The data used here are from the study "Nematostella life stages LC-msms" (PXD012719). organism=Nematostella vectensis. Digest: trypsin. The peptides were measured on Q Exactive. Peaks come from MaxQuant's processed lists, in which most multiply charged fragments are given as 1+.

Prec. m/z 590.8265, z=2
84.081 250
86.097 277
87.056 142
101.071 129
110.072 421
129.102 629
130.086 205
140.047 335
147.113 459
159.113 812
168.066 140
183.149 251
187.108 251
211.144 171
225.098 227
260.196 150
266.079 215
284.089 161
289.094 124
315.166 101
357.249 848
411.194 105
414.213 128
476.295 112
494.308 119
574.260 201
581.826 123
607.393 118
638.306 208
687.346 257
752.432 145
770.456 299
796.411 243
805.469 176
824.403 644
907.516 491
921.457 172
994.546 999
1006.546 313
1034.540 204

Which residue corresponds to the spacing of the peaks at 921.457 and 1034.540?
The observed gap, 113.083, agrees with the residue mass of leucine or isoleucine (L/I), 113.084.

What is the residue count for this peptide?
Peptide length = 10 residues.

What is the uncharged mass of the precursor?
Subtract 1.00728 from the m/z and multiply the result by 2: 1179.638 Da.

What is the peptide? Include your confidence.
#1 SVSHYLHPLK | 99%

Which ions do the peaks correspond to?
mz,ion
84.081,immonium K-NH3
86.097,immonium L/I
110.072,immonium H
129.102,y1-H2O
130.086,y1-NH3
147.113,y1
159.113,a2
183.149,internal PL-CO
187.108,b2
211.144,internal PL
225.098,internal SH
260.196,y2
357.249,y3
411.194,b4
414.213,internal HYL
476.295,y4-H2O
494.308,y4
574.260,b5
581.826,parent-H2O^2
607.393,y5
687.346,b6
770.456,y6
796.411,a7
824.403,b7
907.516,y7
921.457,b8
994.546,y8
1006.546,a9
1034.540,b9

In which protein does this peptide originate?
Endophilin-B1 (NEMVEDRAFT_v1g169360, A7SDK8), residues 139 to 148.

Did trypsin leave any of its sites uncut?
None were missed.

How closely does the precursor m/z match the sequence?
That is an error of -1.4 ppm, since the calculated m/z is 590.8273.